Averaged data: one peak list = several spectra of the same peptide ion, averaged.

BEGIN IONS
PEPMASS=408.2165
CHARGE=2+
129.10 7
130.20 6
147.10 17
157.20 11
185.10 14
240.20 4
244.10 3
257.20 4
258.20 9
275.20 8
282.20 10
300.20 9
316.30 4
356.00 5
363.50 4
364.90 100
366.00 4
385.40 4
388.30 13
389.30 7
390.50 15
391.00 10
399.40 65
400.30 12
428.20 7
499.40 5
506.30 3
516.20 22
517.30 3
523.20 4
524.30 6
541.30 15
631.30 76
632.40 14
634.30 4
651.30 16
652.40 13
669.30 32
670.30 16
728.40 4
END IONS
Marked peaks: y1 = 147.10, y2 = 275.20, y3 = 388.30, y4 = 516.20, y5 = 631.30, y5^2+ = 316.30, y6 = 728.40, y6^2+ = 364.90, b2 = 185.10, b3 = 300.20, b4 = 428.20, b5 = 541.30, b6 = 669.30, y1-H2O = 129.10, y2-H2O = 257.20, y2-NH3 = 258.20, y4-NH3 = 499.40, b3-H2O = 282.20, b5-H2O = 523.20, b5-NH3 = 524.30, b6-H2O = 651.30, a2 = 157.20, prec-H2O^2+ = 399.40, y4 isotope = 517.30, y5 isotope = 632.40, b6 isotope = 670.30
Sequence: SPDQIQK - 0.99
Mods: none; Calculated mass: 814.4185 Da; Explained intensity: 84%; Cleavages seen: 6 of 6; Protein: Vigilin 1 (vgl1, O59810); Residues: 633-639; Order not fixed by the main ion series: none

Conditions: Organism of origin: Schizosaccharomyces pombe. These are CID spectra. Fragment tolerance: 0.5 m/z.